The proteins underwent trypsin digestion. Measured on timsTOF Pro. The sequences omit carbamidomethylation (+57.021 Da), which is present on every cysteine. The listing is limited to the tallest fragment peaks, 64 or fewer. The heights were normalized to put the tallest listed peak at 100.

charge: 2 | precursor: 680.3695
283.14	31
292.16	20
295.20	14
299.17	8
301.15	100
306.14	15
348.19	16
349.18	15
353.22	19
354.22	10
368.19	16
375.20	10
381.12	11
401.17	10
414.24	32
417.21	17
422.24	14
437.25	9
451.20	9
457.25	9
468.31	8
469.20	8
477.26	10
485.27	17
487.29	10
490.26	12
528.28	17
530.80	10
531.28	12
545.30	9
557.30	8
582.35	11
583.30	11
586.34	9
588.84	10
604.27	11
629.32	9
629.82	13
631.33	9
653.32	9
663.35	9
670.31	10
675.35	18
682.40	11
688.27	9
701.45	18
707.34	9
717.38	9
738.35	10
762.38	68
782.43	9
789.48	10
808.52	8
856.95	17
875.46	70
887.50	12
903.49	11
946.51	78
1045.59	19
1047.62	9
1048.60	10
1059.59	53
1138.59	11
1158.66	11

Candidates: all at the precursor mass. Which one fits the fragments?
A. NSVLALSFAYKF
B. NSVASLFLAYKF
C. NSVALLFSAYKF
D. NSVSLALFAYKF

A (NSVLALSFAYKF). Matched b and y ions: 12 for A, 6 for B, 9 for C and 7 for D.

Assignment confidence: 99%
Matched peaks:
457.25 y3
528.28 y4
675.35 y5
762.38 y6
875.46 y7
946.51 y8
1059.59 y9
1158.66 y10
301.15 b3
414.24 b4
485.27 b5
903.49 b9
283.14 b3-H2O